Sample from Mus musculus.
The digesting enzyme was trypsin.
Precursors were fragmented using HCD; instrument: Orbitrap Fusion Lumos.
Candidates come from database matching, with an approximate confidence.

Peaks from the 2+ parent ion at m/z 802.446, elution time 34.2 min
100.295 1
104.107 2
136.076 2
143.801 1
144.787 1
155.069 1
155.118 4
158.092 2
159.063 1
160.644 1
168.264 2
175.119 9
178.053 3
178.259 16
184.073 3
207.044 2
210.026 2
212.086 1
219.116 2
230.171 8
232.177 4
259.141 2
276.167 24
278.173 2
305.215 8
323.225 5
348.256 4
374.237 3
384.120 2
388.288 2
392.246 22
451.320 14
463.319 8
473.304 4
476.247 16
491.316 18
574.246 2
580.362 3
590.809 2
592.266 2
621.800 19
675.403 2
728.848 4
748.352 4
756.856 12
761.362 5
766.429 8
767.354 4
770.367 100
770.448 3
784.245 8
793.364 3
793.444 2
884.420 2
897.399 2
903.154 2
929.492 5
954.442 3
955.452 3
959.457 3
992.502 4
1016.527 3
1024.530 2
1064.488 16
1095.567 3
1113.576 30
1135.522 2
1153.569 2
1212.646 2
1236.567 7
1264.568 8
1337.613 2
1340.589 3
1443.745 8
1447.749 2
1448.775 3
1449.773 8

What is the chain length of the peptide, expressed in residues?
The peptide has 9 residues.

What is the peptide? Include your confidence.
[+304.2071]-SVPSYGEEK[+304.2071] [0.99]

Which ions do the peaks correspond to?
{"Y immonium": 136.076, "tag ion": 305.215, "b1": 392.246, "y1": 451.320, "a2": 463.319, "b2-H2O": 473.304, "b2": 491.316, "y2": 580.362, "b4": 675.403, "y4": 766.429, "precursor-H2O^2": 793.444, "y5": 929.492, "y6": 1016.527, "b7": 1024.530, "y7-H2O": 1095.567, "y7": 1113.576, "b8": 1153.569, "y8": 1212.646}